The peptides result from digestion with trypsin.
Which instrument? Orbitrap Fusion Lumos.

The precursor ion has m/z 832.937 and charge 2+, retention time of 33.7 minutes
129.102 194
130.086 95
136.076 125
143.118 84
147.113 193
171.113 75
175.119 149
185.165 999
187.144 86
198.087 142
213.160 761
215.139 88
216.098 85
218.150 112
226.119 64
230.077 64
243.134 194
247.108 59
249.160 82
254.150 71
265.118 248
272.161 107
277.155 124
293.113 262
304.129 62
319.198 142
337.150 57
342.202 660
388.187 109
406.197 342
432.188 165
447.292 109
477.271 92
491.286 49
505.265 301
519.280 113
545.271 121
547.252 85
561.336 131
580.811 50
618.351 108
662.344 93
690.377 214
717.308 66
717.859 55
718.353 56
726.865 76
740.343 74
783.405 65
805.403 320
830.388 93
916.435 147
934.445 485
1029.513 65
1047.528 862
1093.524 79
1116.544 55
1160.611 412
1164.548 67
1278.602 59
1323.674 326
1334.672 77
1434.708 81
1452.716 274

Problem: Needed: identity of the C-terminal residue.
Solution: The residue is lysine (K).

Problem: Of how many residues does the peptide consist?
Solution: Peptide length = 14 residues.

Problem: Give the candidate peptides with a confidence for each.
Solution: VIEYLLEDENKTAK
ID confidence: 99%
Other contenders: nothing close

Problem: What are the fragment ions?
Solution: y(1)-H2O at 129.102; y(1)-NH3 at 130.086; Imm-Y at 136.076; y(1) at 147.113; a(2) at 185.165; b(2) at 213.160; int(IE-CO) at 215.139; y(2) at 218.150; int(IE) at 243.134; int(YL-CO) at 249.160; int(EY-CO) at 265.118; int(YL) at 277.155; int(EY) at 293.113; y(3) at 319.198; b(3) at 342.202; int(IEY-H2O) at 388.187; int(IEY) at 406.197; y(4) at 447.292; a(4) at 477.271; b(4) at 505.265; int(IEYL) at 519.280; y(5) at 561.336; y(10)^2 at 580.811; b(5) at 618.351; y(11)^2 at 662.344; y(6) at 690.377; y(12)-H2O^2 at 717.859; y(12)-NH3^2 at 718.353; y(12)^2 at 726.865; y(13)^2 at 783.405; y(7) at 805.403; y(8)-H2O at 916.435; y(8) at 934.445; y(9)-H2O at 1029.513; y(9) at 1047.528; y(10) at 1160.611; y(11) at 1323.674; y(12)-H2O at 1434.708; y(12) at 1452.716

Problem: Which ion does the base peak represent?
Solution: The signal at m/z 185.165 is annotated a(2): the first 2 residues (VI), charge 1+, minus CO.

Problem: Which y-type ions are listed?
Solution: y1, y2, y3, y4, y5, y6, y7, y8, y9, y10, y11, y12 and y13.

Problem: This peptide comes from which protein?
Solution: Formimidoyltransferase-cyclodeaminase (PI172_0874, A0AAD1F717), residues 358 to 371; the same sequence is also encoded elsewhere (other genes: 2).